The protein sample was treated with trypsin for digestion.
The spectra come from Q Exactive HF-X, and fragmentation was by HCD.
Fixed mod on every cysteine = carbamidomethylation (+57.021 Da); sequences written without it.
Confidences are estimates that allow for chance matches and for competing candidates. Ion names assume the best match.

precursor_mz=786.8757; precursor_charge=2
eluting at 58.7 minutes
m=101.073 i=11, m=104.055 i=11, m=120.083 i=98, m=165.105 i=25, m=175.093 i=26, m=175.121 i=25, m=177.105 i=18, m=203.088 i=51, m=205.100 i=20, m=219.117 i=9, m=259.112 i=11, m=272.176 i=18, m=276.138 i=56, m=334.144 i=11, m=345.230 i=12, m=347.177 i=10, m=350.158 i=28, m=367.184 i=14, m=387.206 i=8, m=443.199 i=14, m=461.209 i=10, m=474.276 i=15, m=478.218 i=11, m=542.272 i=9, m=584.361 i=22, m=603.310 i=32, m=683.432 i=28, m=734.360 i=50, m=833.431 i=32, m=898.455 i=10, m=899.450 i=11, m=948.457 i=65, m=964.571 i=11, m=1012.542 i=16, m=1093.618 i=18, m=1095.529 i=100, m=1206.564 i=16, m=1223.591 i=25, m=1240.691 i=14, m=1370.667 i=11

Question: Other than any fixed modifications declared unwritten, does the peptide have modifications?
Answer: No modifications to list.

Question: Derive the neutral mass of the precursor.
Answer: M = (m/z − 1.00728) × 2 = 1571.737 Da.

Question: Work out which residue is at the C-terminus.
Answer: R, that is, arginine.

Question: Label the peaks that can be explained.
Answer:
175.121,y1
345.230,y3
474.276,y4
734.360,y6
833.431,y7
948.457,y8
1095.529,y9
1223.591,y10
1370.667,y11
203.088,b2
350.158,b3
478.218,b4
1206.564,y10-NH3
175.093,a2
219.117,AF internal
276.138,FQ internal
347.177,AFQ internal
101.073,imm. Q
104.055,imm. M
120.083,imm. F

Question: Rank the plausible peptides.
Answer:
1) MAFQFDVMEEAVR - secure, 99%

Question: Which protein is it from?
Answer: L-serine dehydratase (sdaAA, A0A1D2LXS2, Brochothrix thermosphacta), residues 43 to 55.

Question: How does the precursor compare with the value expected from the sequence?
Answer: The expected m/z is 786.8629, making the error +16.3 ppm.

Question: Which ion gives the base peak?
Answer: The annotation at m/z 1095.529 is y9, which stands for the last 9 residues (FDVMEEAVR), charge 1+.